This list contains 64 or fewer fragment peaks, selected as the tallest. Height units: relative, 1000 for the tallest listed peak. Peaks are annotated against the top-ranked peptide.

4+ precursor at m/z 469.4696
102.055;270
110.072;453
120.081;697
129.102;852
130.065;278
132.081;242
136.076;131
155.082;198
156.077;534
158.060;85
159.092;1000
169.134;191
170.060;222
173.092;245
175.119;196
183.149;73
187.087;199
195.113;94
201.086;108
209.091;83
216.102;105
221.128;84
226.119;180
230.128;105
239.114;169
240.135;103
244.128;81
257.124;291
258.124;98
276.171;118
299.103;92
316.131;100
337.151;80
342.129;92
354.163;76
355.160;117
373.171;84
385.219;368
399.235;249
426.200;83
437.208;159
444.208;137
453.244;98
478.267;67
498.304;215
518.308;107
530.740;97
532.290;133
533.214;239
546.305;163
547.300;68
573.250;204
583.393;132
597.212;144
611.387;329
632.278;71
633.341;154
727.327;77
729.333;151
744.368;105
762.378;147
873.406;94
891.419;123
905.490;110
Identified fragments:
y1+ +H	156.077
y2+ +T	257.124
y3+ +K	385.219
y4+ +F	532.290
y5+ +T	633.341
y6+ +E	762.378
y7+ +E	891.419
b2+ +AE	201.086
b4+ +KD	444.208
b5+ +E	573.250
b7+ +PG	727.327
y2-H2O+	239.114
y6-H2O+	744.368
y7-H2O+	873.406
y7-H2O++	437.208
y8-NH3++	530.740
b4-H2O+	426.200
b7-H2O++	355.160
a2+	173.092
int PG	155.082
int PGA	226.119
int AW-CO	230.128
int KD	244.128
int AW	258.124
int FK	276.171
int WE	316.131
int DEP	342.129
int EKD	373.171
int TFKT	478.267
immonium E	102.055
immonium H	110.072
immonium F	120.081
immonium W	159.092
Hits:
1. AEKDEPGAWEETFKTH - 99%
Modified residues: none | Chemical formula: C83H119N21O29 | Calculated mass: 1873.8483 Da | Cleavages seen: 11 of 15 | Protein match: Neutral alpha-glucosidase AB (GANAB, Q14697) | Precursor neutral mass: 1873.849 Da | Order not fixed by the main ion series: A1-E2, K3-D4, P6-G7, A8-W9

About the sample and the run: Source species: Homo sapiens. The sample: material: primary fibroblasts; treatment: interleukin 1-beta; extract: cytoplasmic fraction; method: Q Exactive, data-dependent, label-free. Fragmentation technique: HCD.